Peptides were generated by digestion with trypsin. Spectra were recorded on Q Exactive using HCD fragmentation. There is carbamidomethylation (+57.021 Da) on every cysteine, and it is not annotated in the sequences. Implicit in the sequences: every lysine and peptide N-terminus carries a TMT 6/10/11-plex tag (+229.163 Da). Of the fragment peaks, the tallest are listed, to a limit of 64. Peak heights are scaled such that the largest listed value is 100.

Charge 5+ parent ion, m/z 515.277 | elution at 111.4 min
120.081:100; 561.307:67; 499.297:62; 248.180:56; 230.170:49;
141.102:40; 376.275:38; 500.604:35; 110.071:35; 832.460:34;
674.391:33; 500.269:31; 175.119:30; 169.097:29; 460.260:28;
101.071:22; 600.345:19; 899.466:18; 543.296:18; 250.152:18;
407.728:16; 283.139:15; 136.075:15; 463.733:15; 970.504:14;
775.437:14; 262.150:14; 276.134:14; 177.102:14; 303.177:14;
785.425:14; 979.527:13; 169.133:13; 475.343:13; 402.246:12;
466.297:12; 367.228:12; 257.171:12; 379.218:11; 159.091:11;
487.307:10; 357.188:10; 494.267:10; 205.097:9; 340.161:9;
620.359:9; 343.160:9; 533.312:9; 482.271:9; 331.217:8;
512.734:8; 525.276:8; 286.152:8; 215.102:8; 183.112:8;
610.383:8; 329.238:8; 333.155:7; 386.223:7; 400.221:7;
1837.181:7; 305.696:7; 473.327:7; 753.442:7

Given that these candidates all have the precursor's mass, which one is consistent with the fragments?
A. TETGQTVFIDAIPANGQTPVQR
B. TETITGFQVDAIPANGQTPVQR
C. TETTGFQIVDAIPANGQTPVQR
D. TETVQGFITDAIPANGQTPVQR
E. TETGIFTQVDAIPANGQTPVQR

TETITGFQVDAIPANGQTPVQR, listed as B. Matched fragment ions of the b and y series: 12 for A, 16 for B, 12 for C, 12 for D and 13 for E.

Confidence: 0.99
Annotation: 175.119 (y(1)+ +R), 303.177 (y(2)+ +Q), 402.246 (y(3)+ +V), 499.297 (y(4)+ +P), 250.152 (y(4)++), 600.345 (y(5)+ +T), 785.425 (y(7)+ +GQ), 899.466 (y(8)+ +N), 970.504 (y(9)+ +A), 331.217 (b(1)+ +T), 460.260 (b(2)+ +E), 561.307 (b(3)+ +T), 674.391 (b(4)+ +I), 775.437 (b(5)+ +T), 832.460 (b(6)+ +G), 979.527 (b(7)+ +F), 286.152 (y(2)-NH3+), 482.271 (y(4)-NH3+), 525.276 (y(10)-H2O++), 543.296 (b(3)-H2O+), 533.312 (a(3)+), 141.102 (int(PA-CO)), 169.097 (int(PA)), 177.102 (int(GF-CO)), 205.097 (int(GF)), 215.102 (int(VD)), 276.134 (int(FQ)), 283.139 (int(PAN)), 333.155 (int(GFQ)), 340.161 (int(PANG)), 343.160 (int(QVD)), 101.071 (Q immonium), 120.081 (F immonium), 230.170 (whole tag)